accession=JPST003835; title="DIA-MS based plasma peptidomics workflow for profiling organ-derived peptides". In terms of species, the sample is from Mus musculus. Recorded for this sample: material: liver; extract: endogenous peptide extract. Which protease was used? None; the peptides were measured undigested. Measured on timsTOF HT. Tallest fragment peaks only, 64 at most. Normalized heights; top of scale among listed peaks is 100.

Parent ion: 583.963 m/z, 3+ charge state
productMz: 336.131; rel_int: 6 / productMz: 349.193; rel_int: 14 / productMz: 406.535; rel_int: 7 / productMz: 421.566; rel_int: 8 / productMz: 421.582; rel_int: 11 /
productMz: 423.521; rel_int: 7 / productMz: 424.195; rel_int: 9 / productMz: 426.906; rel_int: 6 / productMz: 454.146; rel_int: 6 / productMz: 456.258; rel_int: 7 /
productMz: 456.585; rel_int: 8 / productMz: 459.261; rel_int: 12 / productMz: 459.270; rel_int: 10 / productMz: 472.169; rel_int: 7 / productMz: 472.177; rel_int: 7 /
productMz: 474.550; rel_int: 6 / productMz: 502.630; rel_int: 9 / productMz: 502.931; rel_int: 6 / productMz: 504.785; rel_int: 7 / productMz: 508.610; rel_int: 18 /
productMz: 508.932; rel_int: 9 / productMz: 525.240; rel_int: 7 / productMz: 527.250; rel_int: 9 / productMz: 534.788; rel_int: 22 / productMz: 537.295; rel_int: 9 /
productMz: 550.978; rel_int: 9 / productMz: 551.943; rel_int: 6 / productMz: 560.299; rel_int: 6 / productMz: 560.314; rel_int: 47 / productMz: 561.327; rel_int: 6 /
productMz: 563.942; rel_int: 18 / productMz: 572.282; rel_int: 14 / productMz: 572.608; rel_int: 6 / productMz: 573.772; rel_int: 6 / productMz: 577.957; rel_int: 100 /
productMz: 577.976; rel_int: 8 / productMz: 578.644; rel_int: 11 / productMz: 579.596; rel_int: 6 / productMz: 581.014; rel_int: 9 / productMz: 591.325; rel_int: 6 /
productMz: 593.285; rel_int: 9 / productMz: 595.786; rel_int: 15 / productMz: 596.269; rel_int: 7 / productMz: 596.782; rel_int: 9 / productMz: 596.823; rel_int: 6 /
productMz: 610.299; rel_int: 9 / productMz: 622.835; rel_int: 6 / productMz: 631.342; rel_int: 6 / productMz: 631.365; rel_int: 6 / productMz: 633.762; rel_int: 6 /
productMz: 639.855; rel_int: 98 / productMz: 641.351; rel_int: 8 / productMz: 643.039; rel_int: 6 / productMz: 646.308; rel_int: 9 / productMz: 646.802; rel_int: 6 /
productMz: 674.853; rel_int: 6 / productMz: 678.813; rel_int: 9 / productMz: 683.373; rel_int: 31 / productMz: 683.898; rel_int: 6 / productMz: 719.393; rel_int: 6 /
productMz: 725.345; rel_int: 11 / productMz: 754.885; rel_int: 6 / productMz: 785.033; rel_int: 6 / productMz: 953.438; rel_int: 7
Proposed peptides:
1) [Gln->pyro-Glu]-QDSASPIRNTHTGQVR: 0.90
Modified residues: cyclisation to pyroglutamate on the N-terminus | Intensity explained: 53% | Backbone bonds with an ion: 8 of 15 | Species: Mus musculus
Fragment annotation: 459.27 (y4); 560.31 (y5); 349.19 (y6^2+); 534.79 (y9^2+); 591.33 (y10^2+); 639.86 (y11^2+); 683.37 (y12^2+); 508.61 (y14^3+); 472.17 (b5); 527.25 (b10^2+); 595.79 (b11^2+); 646.31 (b12^2+); 631.34 (y11-NH3^2+); 674.85 (y12-NH3^2+); 577.96 (parent-H2O^3+); 424.20 (internal HTGQ); 719.39 (internal PIRNTH)